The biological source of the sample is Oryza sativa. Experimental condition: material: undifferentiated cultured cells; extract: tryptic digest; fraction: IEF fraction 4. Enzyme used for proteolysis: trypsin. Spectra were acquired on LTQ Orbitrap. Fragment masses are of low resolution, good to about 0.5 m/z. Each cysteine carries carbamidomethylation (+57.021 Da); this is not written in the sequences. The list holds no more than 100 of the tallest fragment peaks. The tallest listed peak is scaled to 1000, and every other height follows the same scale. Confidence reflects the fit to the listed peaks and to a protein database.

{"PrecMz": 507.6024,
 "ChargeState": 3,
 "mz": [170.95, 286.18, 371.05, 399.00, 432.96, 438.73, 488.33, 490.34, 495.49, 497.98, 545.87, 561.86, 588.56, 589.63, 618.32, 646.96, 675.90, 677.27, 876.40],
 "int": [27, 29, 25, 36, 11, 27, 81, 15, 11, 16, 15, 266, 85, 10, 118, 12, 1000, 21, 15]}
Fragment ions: {"b2": 170.95, "a4": 371.05, "b4": 399.00, "y7++": 438.73, "y8++": 488.33, "y9++": 561.86, "y10++": 618.32, "y11++": 675.90, "y7": 876.40}
Leading candidate: GLDIFVCGDQIRK
Match probability: 0.90
Other candidates: none
Mods: only the fixed ones | Elemental formula: C66H109N19O20S | Matched intensity: 88% | Bond coverage: 5 of 12 | Measured neutral mass: 1519.785 Da | Order not fixed by the main ion series: G1-L2, C7-K13